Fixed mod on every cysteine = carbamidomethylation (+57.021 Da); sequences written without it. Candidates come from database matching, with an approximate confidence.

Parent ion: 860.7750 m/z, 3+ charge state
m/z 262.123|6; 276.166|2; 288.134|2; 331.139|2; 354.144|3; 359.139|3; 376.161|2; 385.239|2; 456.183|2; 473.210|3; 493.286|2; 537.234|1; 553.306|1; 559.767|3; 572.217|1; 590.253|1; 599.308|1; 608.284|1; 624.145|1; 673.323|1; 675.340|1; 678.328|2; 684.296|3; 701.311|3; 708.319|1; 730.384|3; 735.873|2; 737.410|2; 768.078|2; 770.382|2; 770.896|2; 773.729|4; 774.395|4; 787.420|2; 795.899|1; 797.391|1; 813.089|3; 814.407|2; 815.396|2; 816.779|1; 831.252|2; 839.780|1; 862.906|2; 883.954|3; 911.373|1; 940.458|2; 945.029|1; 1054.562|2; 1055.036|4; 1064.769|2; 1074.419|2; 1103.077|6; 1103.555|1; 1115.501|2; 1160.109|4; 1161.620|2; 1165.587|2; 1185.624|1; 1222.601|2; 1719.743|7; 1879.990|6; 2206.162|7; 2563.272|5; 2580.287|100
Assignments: 276.166 y2 +TR; 678.328 y12^2+; 770.382 y14^2+ +AL; 883.954 y16^2+ +VQ; 1879.990 y17 +L; 1054.562 y19^2+ +DL; 1103.077 y20^2+ +P; 1160.109 y21^2+ +N; 262.123 b2 +FN; 376.161 b3 +N; 473.210 b4 +P; 814.407 b7 +DLL; 815.396 y7-NH3; 359.139 b3-NH3; 456.183 b4-NH3; 684.296 b6-NH3; 797.391 b7-NH3; 2580.287 precursor
Sequence: FNNPDLLVQALTHPSTDSKPETR (90%)
Mods: none
Calculated monoisotopic mass: 2579.2980 Da
Share of listed intensity explained: 59%
Bonds covered: 8 of 22
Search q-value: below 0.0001
Organism: Akkermansia muciniphila
Order not shown by the fragments: F1-N2, D5-L6, V8-Q9, A10-L11, T12-E21, T22-R23

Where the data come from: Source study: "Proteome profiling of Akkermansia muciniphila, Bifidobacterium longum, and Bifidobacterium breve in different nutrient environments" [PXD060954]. Species of origin: Akkermansia muciniphila ATCC BAA-835. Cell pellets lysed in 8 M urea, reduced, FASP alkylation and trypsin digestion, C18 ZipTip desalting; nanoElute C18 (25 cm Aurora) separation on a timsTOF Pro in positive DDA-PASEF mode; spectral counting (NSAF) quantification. Sample conditions: strain: ATCC BAA-835; treatment: monoculture; medium: BHI base medium; material: cell pellet; time: 24 h. The digestion used trypsin. The mass spectrometer was timsTOF Pro.